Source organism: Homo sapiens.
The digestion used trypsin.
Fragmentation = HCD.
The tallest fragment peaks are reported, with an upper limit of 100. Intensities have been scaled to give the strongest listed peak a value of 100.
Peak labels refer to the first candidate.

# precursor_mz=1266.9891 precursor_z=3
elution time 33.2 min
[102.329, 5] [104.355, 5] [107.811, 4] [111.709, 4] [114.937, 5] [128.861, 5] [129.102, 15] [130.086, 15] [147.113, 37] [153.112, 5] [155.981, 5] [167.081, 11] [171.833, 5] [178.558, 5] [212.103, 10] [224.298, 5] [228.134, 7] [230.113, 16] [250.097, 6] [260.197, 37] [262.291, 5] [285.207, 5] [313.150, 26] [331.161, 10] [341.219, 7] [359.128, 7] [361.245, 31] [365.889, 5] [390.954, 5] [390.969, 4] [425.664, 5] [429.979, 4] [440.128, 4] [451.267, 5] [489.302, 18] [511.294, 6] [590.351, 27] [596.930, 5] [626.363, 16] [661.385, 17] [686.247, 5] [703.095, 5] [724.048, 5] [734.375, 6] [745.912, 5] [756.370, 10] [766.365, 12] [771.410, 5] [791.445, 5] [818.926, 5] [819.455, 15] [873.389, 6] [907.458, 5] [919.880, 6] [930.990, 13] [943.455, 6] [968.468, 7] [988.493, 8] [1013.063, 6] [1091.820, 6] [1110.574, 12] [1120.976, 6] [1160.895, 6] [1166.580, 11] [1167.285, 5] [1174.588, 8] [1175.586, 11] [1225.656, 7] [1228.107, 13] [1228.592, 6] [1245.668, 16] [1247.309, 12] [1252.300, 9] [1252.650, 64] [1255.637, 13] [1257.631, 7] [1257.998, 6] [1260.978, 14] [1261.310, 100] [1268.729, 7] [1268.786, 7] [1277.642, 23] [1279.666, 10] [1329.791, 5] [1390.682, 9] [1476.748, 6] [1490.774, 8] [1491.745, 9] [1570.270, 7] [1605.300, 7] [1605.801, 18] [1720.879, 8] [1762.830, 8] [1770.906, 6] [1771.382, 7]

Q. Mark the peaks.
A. y1+ 147.113; y2+ 260.197; y3+ 361.245; y4+ 489.302; y5+ 590.351; y6+ 661.385; y8+ 819.455; y12+ 1245.668; y17++ 930.990; y21++ 1175.586; b2+ 228.134; b3+ 341.219; b5+ 626.363; b10+ 1166.580; b11+ 1279.666; b21++ 1228.107; b22++ 1277.642; b24++ 1390.682; b29++ 1605.300; y1-H2O+ 129.102; y1-NH3+ 130.086; y31-H2O++ 1720.879; precursor-H2O+++ 1260.978; precursor-NH3+++ 1261.310; QT-H2O internal 212.103; QT internal 230.113; PSQ internal 313.150; TQT internal 331.161; b29++ iso1 1605.801

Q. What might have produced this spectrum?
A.
1. (carb)-ALIERPSQNNIGIQTMEC(cam)SLRVPETVSAATQTIK [near certain, 99%]

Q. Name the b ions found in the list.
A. b2, b3, b5, b10, b11, b21, b22, b24 and b29.

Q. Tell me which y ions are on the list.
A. y1, y2, y3, y4, y5, y6, y8, y12, y17 and y21.